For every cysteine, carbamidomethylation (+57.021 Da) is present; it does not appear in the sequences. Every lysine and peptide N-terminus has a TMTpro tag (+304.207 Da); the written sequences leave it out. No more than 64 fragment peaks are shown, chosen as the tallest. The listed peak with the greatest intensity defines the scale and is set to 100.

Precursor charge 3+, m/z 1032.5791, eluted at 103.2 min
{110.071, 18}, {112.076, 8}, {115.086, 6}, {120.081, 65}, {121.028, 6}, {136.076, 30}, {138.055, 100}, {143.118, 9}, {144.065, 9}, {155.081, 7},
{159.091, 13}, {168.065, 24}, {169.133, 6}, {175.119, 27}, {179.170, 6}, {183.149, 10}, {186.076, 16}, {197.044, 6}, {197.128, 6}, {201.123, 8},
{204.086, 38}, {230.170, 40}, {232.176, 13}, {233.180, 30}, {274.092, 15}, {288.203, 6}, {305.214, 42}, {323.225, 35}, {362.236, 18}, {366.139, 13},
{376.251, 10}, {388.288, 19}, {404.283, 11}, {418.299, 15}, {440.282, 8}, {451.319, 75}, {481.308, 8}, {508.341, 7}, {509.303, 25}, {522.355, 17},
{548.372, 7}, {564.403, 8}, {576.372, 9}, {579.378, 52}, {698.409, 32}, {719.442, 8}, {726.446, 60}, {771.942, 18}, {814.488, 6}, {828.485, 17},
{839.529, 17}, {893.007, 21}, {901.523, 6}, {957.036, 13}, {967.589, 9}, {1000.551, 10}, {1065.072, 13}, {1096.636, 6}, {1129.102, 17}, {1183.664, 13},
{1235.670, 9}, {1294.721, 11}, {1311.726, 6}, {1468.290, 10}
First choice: GFPIKEDFLEQSEQLFGAK [very high]
Modifications: only the fixed ones; Calculated monoisotopic mass: 3094.7161 Da; Precursor mass error: -0.2 ppm; Matched intensity: 48%; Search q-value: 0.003; Taxon: Homo sapiens; Residues whose order the peaks leave open: P3-I4, E6-D7
Marked peaks: immonium F 120.081; tag ion 305.214; b(1) 362.236; y(1) 451.319; a(2) 481.308; b(2) 509.303; y(2) 522.355; b(5)++ 576.372; y(3) 579.378; b(7)++ 698.409; b(4) 719.442; y(4) 726.446; b(8)++ 771.942; b(9)++ 828.485; y(5) 839.529; b(10)++ 893.007; b(11)++ 957.036; y(6) 967.589; b(12)++ 1000.551; b(13)++ 1065.072; y(7) 1096.636; b(14)++ 1129.102; y(8) 1183.664; y(9) 1311.726

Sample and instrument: Taxon: Homo sapiens. Protein digestion was performed with trypsin. Run on Orbitrap Exploris 480, fragmented with HCD.